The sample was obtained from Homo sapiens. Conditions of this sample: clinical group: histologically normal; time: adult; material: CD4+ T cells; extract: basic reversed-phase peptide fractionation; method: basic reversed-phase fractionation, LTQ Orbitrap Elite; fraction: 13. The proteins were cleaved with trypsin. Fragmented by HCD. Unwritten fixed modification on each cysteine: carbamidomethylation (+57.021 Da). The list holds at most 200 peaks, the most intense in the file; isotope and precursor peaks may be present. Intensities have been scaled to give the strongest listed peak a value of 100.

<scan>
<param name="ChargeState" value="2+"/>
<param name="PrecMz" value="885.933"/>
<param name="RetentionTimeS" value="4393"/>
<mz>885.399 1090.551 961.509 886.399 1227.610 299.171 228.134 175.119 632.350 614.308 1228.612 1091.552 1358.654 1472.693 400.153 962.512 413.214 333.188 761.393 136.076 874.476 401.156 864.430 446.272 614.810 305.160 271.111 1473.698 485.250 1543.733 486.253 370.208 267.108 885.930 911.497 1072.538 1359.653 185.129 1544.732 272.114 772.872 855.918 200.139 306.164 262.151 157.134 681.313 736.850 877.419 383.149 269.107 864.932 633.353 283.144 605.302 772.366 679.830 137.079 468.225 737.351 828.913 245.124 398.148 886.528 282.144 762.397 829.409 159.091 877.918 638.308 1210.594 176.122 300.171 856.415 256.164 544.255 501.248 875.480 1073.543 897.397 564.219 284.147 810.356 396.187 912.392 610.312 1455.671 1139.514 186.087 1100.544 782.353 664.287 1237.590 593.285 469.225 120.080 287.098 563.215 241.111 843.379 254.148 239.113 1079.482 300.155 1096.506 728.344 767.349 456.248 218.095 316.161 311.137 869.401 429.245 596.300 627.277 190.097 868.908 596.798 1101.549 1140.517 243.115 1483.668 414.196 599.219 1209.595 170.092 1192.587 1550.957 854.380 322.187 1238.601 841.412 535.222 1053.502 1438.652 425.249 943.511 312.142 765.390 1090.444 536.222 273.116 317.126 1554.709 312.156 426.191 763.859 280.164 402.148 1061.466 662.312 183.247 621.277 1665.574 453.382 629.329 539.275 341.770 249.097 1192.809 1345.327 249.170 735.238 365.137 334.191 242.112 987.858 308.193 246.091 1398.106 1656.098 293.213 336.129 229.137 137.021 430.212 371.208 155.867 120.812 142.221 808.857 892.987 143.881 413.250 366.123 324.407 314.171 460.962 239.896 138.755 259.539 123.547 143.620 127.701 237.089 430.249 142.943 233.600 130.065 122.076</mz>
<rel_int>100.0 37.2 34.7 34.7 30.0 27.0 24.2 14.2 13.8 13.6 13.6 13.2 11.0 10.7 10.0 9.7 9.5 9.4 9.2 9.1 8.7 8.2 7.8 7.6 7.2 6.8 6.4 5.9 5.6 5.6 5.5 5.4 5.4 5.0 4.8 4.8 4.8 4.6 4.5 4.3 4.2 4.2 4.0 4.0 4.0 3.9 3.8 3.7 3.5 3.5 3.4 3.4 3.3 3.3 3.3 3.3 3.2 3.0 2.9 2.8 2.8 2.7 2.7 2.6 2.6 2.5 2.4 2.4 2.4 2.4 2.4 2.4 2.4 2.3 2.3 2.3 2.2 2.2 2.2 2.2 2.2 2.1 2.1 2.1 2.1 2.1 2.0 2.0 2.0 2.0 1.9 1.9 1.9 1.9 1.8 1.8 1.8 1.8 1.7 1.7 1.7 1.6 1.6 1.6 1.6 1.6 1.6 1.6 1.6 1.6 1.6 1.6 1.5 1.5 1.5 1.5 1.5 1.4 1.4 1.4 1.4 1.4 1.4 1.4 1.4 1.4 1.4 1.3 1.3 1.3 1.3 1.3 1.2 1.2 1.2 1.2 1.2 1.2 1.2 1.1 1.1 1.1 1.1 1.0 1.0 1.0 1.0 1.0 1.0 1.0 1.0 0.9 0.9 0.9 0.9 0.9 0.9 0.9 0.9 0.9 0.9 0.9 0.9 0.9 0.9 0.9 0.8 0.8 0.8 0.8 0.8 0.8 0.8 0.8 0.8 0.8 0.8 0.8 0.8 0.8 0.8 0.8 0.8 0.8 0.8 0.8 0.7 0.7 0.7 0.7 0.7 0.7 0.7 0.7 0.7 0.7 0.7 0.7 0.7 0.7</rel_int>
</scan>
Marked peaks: 175.119 -> y1 +R, 262.151 -> y2 +S, 333.188 -> y3 +A, 446.272 -> y4 +L, 632.350 -> y5 +W, 761.393 -> y6 +E, 874.476 -> y7 +L, 961.509 -> y8 +S, 1090.551 -> y9 +E, 1227.610 -> y10 +H, 614.308 -> y10(2+), 1358.654 -> y11 +M, 679.830 -> y11(2+), 1472.693 -> y12 +N, 736.850 -> y12(2+), 1543.733 -> y13 +A, 772.366 -> y13(2+), 828.913 -> y14(2+) +L, 228.134 -> b2 +(+43.01)-AL, 299.171 -> b3 +A, 413.214 -> b4 +N, 544.255 -> b5 +M, 681.313 -> b6 +H, 810.356 -> b7 +E, 1139.514 -> b10 +SLE, 245.124 -> y2-NH3, 316.161 -> y3-NH3, 429.245 -> y4-NH3, 1072.538 -> y9-H2O, 1209.595 -> y10-H2O, 1210.594 -> y10-NH3, 605.302 -> y10-H2O(2+), 1455.671 -> y12-NH3, 728.344 -> y12-NH3(2+), 763.859 -> y13-NH3(2+), 396.187 -> b4-NH3, 664.287 -> b6-NH3, 200.139 -> a2, 877.419 -> prec-NH3(2+), 885.930 -> prec(2+), 157.134 -> internal LA-CO, 185.129 -> internal LA, 186.087 -> internal AN, 218.095 -> internal NM-CO, 239.113 -> internal HE-CO, 241.111 -> internal MH-CO, 246.091 -> internal NM, 249.097 -> internal HE-H2O, 267.108 -> internal HE, 269.107 -> internal MH, 300.171 -> internal WL, 317.126 -> internal ANM, 371.208 -> internal WLA, 383.149 -> internal NMH, 398.148 -> internal MHE, 430.212 -> internal LANM, 159.091 -> imm(W), 176.122 -> y1 isotope, 229.137 -> b2 isotope, 334.191 -> y3 isotope, 430.249 -> y4-NH3 isotope, 614.810 -> y10(2+) isotope, 633.353 -> y5 isotope, 737.351 -> y12(2+) isotope, 762.397 -> y6 isotope, 772.872 -> y13(2+) isotope, 829.409 -> y14(2+) isotope, 875.480 -> y7 isotope, 877.918 -> prec-NH3(2+) isotope, 962.512 -> y8 isotope, 1073.543 -> y9-H2O isotope, 1091.552 -> y9 isotope, 1140.517 -> b10 isotope, 1228.612 -> y10 isotope, 1359.653 -> y11 isotope, 1473.698 -> y12 isotope, 1544.732 -> y13 isotope
ID: (+43.01)-ALANMHESLEWLASR, 0.99
Modified residues: carbamylation on the N-terminus
Calculated mass: 1769.8519 Da
Intensity explained: 56%
Cleavages seen: 14 of 14
Protein match: Exocyst complex component 4 (EXOC4, Q96A65)
Species: Homo sapiens
Order not fixed by the main ion series: none